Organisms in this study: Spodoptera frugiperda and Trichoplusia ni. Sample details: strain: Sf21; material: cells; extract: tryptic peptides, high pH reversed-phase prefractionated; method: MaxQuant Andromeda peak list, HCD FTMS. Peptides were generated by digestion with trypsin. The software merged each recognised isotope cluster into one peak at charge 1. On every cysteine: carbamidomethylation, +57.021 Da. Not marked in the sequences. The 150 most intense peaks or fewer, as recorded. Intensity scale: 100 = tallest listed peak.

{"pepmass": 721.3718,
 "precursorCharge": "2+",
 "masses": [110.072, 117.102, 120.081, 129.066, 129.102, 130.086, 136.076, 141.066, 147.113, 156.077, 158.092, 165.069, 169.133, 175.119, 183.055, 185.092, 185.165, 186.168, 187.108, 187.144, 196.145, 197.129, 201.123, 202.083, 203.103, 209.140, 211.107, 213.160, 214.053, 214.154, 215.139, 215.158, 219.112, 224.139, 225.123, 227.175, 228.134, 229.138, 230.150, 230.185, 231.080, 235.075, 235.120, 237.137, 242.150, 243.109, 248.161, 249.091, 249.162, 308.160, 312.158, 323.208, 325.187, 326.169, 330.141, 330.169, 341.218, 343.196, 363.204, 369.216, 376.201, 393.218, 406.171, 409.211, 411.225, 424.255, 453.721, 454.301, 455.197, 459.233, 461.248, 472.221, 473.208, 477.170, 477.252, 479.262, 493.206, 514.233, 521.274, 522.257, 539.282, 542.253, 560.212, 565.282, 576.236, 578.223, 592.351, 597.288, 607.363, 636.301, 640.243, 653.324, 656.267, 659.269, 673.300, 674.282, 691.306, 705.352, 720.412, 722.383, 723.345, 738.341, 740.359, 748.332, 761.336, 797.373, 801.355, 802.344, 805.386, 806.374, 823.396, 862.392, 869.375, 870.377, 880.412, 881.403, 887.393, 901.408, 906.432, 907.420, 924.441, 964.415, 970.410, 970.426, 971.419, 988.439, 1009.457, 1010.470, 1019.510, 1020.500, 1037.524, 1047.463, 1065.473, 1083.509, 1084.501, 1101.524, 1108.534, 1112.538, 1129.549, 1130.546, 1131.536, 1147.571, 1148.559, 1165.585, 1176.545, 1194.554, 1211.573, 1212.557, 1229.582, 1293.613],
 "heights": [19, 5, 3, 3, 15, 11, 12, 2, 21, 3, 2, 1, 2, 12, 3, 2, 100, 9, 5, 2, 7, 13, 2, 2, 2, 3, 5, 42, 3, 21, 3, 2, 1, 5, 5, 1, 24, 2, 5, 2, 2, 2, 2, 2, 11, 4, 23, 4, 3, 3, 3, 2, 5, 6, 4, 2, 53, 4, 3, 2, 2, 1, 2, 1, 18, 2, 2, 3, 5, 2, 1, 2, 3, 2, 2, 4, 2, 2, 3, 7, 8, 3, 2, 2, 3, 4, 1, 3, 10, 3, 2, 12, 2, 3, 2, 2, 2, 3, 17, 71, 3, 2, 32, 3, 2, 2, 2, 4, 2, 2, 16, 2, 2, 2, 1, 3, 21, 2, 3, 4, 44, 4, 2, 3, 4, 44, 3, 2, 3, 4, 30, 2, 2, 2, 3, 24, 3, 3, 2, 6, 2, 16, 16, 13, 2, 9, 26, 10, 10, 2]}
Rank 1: IVQLTM[Oxidation]SNQYTK, probability 99%
Modifications: oxidation on M6; Calculated monoisotopic mass: 1440.7283 Da; Explained intensity: 65%; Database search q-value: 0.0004; Residues whose order the peaks leave open: I1-V2
Fragment assignments: y1-H2O = 129.102; y1-NH3 = 130.086; imm. Y = 136.076; y1 = 147.113; a2 = 185.165; a2 M+1 = 186.168; internal LT-CO = 187.144; internal LT-H2O = 197.129; internal SN = 202.083; b2 = 213.160; internal QL-CO = 214.154; internal LT = 215.139; internal QL-CO M+1 = 215.158; internal VQ = 228.134; internal VQ M+1 = 229.138; y2-H2O = 230.150; internal TM[Oxidation]-H2O = 231.080; internal M[Oxidation]S = 235.075; internal QL = 242.150; internal NQ = 243.109; y2 = 248.161; internal TM[Oxidation] = 249.091; y2 M+1 = 249.162; b3-H2O = 323.208; internal QLT-H2O = 325.187; internal SNQ = 330.141; b3 = 341.218; internal QLT = 343.196; internal NQY = 406.171; y3 = 411.225; b4 = 454.301; internal SNQY = 493.206; y4-H2O = 521.274; y4-NH3 = 522.257; y4 = 539.282; y5-NH3 = 636.301; y5 = 653.324; y6 = 740.359; y7-CH4SO = 823.396; y7-H2O = 869.375; y7-H2O M+1 = 870.377; y7 = 887.393; y8-CH4SO = 924.441; y8-H2O = 970.426; y8-NH3 = 971.419; y8 = 988.439; y9-CH4SO = 1037.524; y9-H2O = 1083.509; y9-NH3 = 1084.501; y9 = 1101.524; y10-CH4SO = 1165.585; y10-H2O = 1211.573; y10-NH3 = 1212.557; y10 = 1229.582